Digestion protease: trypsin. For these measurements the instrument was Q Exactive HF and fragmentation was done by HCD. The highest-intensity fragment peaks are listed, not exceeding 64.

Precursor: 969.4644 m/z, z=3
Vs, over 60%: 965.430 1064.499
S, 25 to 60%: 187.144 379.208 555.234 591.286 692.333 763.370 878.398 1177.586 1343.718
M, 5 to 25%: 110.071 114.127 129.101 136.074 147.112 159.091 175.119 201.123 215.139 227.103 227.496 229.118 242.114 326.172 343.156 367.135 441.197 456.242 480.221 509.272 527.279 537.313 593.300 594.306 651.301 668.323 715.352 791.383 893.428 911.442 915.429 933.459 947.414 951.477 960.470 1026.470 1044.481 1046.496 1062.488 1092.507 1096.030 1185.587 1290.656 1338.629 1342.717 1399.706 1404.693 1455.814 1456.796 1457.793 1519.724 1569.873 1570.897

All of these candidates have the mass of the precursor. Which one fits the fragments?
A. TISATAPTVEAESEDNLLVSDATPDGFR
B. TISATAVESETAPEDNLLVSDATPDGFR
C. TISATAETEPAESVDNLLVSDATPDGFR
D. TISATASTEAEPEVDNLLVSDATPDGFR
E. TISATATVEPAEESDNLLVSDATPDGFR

Chosen: D (TISATASTEAEPEVDNLLVSDATPDGFR). Matched b and y ions by option: 13 for A, 13 for B, 13 for C, 15 for D and 13 for E.

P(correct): 99%
Assignments: 175.119: y1, 379.208: y3, 591.286: y5, 692.333: y6, 763.370: y7, 878.398: y8, 965.430: y9, 1064.499: y10, 1177.586: y11, 1290.656: y12, 1404.693: y13, 1519.724: y14, 215.139: b2, 933.459: b10, 1062.488: b11, 947.414: y9-H2O, 1046.496: y10-H2O, 456.242: b5-H2O, 527.279: b6-H2O, 715.352: b8-H2O, 915.429: b10-H2O, 1044.481: b11-H2O, 187.144: a2, 201.123: IS internal, 227.103: EP internal, 229.118: EV internal, 326.172: PEV internal, 441.197: PEVD internal, 668.323: PEVDNL internal